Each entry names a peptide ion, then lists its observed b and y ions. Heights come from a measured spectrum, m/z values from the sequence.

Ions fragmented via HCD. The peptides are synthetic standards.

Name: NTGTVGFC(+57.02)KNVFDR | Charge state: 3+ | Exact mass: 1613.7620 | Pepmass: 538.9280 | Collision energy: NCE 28
1142.541,"5" y9
1085.520,"2" y8
938.451,"7" y7
778.421,"6" y6
750.867,"15" y13^2
700.343,"100" y12^2
671.832,"17" y11^2
663.319,"2" b12^2
650.326,"14" y5
621.308,"25" y10^2
571.774,"44" y9^2
543.263,"7" y8^2
536.283,"8" y4
469.729,"6" y7^2
437.214,"16" y3
389.714,"3" y6^2
374.167,"2" b4
290.146,"2" y2
273.119,"1" b3
216.098,"19" b2
175.119,"9" y1

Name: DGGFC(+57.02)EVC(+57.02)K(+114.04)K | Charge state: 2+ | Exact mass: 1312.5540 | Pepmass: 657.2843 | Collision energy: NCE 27
1167.456,"6" b9
1141.513,"2" y8
1084.491,"6" y7
937.423,"100" y6
925.318,"3" b8
777.392,"48" y5
765.287,"8" b7
666.219,"10" b6
599.771,"14" y9^2
571.260,"16" y8^2
549.281,"49" y3
542.749,"35" y7^2
537.176,"10" b5
469.215,"21" y6^2
389.251,"15" y2
377.146,"16" b4
230.077,"33" b3
173.056,"7" b2
147.113,"14" y1

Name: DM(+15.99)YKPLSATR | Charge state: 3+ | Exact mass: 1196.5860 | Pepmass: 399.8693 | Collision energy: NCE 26
651.281,"6" b5
644.373,"64" y6
554.228,"4" b4
547.320,"12" y5
541.787,"7" y9^2
468.269,"18" y8^2
434.236,"100" y4
426.133,"6" b3
386.737,"11" y7^2
382.686,"1" b6^2
347.204,"28" y3
322.690,"19" y6^2
276.167,"15" y2
263.070,"22" b2
217.622,"8" y4^2
175.119,"6" y1
174.106,"2" y3^2

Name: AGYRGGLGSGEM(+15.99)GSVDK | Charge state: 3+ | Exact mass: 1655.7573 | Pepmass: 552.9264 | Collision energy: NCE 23
1005.475,"18" b11
982.415,"25" y10
925.393,"20" y9
876.432,"27" b10
838.361,"68" y8
819.411,"45" b9
793.367,"27" y16^2
781.340,"32" y7
764.857,"23" y15^2
755.833,"18" b16^2
732.379,"82" b8
698.320,"5" b15^2
683.325,"7" y14^2
675.357,"75" b7
652.297,"100" y6
648.786,"7" b14^2
605.274,"9" y13^2
576.764,"34" y12^2
562.273,"11" b6
548.253,"5" y11^2
505.262,"89" y5
503.241,"52" b11^2
491.711,"45" y10^2
463.200,"68" y9^2
448.240,"16" y4
438.720,"16" b10^2
419.684,"66" y8^2
410.209,"23" b9^2
391.173,"16" y7^2
366.693,"16" b8^2
361.208,"9" y3
338.182,"9" b7^2
326.652,"27" y6^2
262.140,"34" y2
147.113,"16" y1
129.066,"7" b2

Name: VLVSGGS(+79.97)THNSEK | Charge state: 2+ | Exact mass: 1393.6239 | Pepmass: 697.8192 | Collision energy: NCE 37
1182.479,"4" y11
1083.410,"12" y10
996.378,"5" y9
715.337,"9" y6
614.289,"15" y5
542.209,"4" y10^2
498.693,"2" y9^2
477.230,"18" y4
399.260,"1" b4
363.187,"6" y3
312.228,"6" b3
276.155,"2" y2
213.160,"100" b2
147.113,"7" y1

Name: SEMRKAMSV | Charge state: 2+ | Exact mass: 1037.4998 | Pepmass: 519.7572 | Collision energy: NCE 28
921.428,"9" b8
834.396,"100" b7
822.432,"36" y7
703.356,"50" b6
691.392,"10" y6
632.318,"28" b5
535.291,"7" y5
504.223,"8" b4
476.241,"10" y8^2
461.218,"59" b8^2
417.702,"62" b7^2
411.720,"96" y7^2
352.181,"11" b6^2
336.159,"15" y3
217.082,"42" b2
205.118,"97" y2
118.086,"16" y1

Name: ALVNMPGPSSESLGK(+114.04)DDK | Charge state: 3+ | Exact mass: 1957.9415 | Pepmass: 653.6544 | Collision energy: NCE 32
1430.676,"11" y13
1333.623,"11" y12
1276.602,"8" y11
1179.549,"11" y10
1170.546,"5" b12
1092.517,"12" y9
1005.485,"7" y8
876.442,"22" y7
867.439,"4" b9
789.410,"13" y6
781.362,"16" y14^2
715.842,"100" y13^2
676.326,"25" y5
667.315,"12" y12^2
638.804,"16" y11^2
619.305,"4" y4
529.280,"7" b5
398.240,"6" b4
377.167,"6" y3
284.197,"5" b3
262.140,"9" y2
185.128,"28" b2
147.113,"12" y1

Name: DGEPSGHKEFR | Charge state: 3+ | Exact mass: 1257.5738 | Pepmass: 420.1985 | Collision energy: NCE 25
860.437,"2" y7
773.405,"1" y6
579.325,"2" y4
572.281,"4" y10^2
543.770,"4" y9^2
479.249,"100" y8^2
451.230,"2" y3
430.722,"7" y7^2
387.206,"3" y6^2
358.696,"2" y5^2
322.187,"1" y2
302.098,"6" b3
175.119,"1" y1
173.056,"9" b2

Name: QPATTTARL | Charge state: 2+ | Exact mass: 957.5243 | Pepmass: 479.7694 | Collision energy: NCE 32
830.473,"9" y8
733.420,"81" y7
662.383,"41" y6
561.336,"85" y5
460.288,"57" y4
415.740,"5" y8^2
414.222,"100" b8^2
359.240,"17" y3
331.695,"1" y6^2
297.156,"1" b3
288.203,"5" y2
226.119,"1" b2
132.102,"11" y1

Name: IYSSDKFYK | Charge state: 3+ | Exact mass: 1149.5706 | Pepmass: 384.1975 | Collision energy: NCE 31
874.430,"95" y7
787.398,"86" y6
700.366,"36" y5
585.340,"31" y4
519.251,"56" y8^2
457.245,"48" y3
437.719,"93" y7^2
394.203,"46" y6^2
350.687,"9" y5^2
310.176,"43" y2
277.155,"8" b2
147.113,"100" y1

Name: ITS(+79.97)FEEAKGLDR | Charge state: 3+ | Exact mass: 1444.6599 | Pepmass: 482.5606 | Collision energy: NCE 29
917.469,"31" y8
788.426,"46" y7
666.795,"12" y11^2
659.383,"43" y6
616.271,"18" y10^2
588.346,"46" y5
532.772,"41" y9^2
460.251,"100" y4
459.238,"23" y8^2
403.230,"5" y3
394.717,"11" y7^2
330.195,"16" y6^2
294.677,"7" y5^2
290.146,"11" y2
215.139,"32" b2
175.119,"41" y1

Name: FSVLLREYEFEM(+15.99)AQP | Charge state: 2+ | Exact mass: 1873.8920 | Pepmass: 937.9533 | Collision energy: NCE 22
1759.836,"3" b14
1631.777,"14" b13
1560.740,"7" b12
1413.705,"20" b11
1315.562,"2" y10
1284.662,"27" b10
1137.594,"34" b9
1008.551,"27" b8
880.422,"100" b14^2
867.355,"2" y7
845.488,"6" b7
816.392,"47" b13^2
780.874,"67" b12^2
738.313,"5" y6
716.445,"9" b6
707.356,"16" b11^2
642.835,"1" b10^2
591.244,"3" y5
560.344,"3" b5
462.202,"5" y4
447.260,"5" b4
334.176,"3" b3
315.166,"3" y3
244.129,"9" y2
235.108,"2" b2
116.071,"9" y1

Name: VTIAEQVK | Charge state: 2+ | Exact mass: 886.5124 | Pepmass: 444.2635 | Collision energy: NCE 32
788.451,"48" y7
687.404,"93" y6
642.346,"2" b6
574.320,"100" y5
503.282,"23" y4
385.245,"1" b4
374.240,"11" y3
344.205,"3" y6^2
246.181,"12" y2
201.123,"44" b2
147.113,"12" y1

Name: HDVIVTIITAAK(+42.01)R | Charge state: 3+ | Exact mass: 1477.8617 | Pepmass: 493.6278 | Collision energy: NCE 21
891.530,"9" b8
814.515,"3" y7
778.446,"43" b7
701.430,"34" y6
665.362,"30" b6
588.346,"100" y5
564.314,"8" b5
496.792,"27" b9^2
487.299,"41" y4
465.246,"5" b4
446.269,"25" b8^2
416.262,"30" y3
407.761,"3" y7^2
389.727,"20" b7^2
351.219,"18" y6^2
345.224,"6" y2
333.184,"8" b6^2
294.677,"20" y5^2
253.093,"1" b2
244.153,"3" y4^2
175.119,"3" y1